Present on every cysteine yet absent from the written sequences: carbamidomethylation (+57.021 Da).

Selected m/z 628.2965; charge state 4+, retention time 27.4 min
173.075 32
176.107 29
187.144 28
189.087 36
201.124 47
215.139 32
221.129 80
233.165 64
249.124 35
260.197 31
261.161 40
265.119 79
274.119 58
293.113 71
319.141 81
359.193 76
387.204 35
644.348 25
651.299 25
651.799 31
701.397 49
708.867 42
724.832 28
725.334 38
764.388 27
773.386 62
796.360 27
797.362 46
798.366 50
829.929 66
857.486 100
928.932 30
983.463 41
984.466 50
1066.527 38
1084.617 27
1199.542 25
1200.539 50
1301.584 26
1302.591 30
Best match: YELTFNEDSEIHEVKDDGEIK - 60%
Precursor neutral mass: 2509.157 Da
Assigned peaks: 260.197 (y2), 265.119 (a2), 293.113 (b2), 798.366 (y14-H2O++), 928.932 (y16++)

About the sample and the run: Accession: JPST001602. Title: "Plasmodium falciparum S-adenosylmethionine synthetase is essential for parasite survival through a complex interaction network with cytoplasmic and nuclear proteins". Sample details: organism: Plasmodium falciparum; strain: NF54; extract: streptavidin pull-down of biotinylated proteins; method: nanoLC-MS/MS Orbitrap Exploris 480 DDA positive mode. Proteins were proteolysed with trypsin. MS2 fragmentation method: HCD.